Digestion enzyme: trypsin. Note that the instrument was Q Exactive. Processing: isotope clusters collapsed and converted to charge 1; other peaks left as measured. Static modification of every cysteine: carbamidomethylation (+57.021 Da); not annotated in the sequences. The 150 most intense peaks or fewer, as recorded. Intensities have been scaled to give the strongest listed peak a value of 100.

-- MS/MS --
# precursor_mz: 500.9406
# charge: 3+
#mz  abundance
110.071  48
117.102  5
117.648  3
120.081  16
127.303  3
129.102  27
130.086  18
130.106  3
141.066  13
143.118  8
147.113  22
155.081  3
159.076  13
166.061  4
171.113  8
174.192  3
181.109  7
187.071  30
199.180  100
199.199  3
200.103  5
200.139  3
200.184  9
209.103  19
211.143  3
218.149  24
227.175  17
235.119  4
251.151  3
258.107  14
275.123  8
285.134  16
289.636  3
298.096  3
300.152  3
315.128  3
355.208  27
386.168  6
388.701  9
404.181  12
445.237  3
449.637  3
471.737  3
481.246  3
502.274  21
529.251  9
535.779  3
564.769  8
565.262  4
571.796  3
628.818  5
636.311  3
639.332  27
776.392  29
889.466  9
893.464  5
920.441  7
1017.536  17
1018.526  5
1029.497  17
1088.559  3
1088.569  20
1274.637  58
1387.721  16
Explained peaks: {"147.113": "y1 +K", "218.149": "y2 +A", "355.208": "y3 +H", "639.332": "y5 +HF", "776.392": "y6 +H", "388.701": "y6++", "1017.536": "y9 +GAI", "1088.569": "y10 +A", "1274.637": "y12 +GE", "1387.721": "y13 +L", "227.175": "b2 +IL", "129.102": "y1-H2O", "130.086": "y1-NH3", "200.139": "y2-H2O", "628.818": "y12-H2O++", "199.180": "a2", "143.118": "int. LG-CO", "159.076": "int. GE-CO", "171.113": "int. LG", "181.109": "int. HA-CO", "187.071": "int. GE", "200.103": "int. AGA", "209.103": "int. HA", "251.151": "int. IH", "258.107": "int. GEA", "275.123": "int. HH", "285.134": "int. HF", "300.152": "int. LGE", "315.128": "int. GEAG", "110.071": "imm(H)", "120.081": "imm(F)", "130.106": "y1-H2O isotope"}
Rank 1: ILGEAGAIHHFHAK
Certainty: 99%
Also possible: none close
Molecular formula: C69H105N21O17 | Monoisotopic mass: 1499.7997 Da | Bonds covered: 9 of 13 | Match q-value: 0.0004 | Measured neutral mass: 1499.800 Da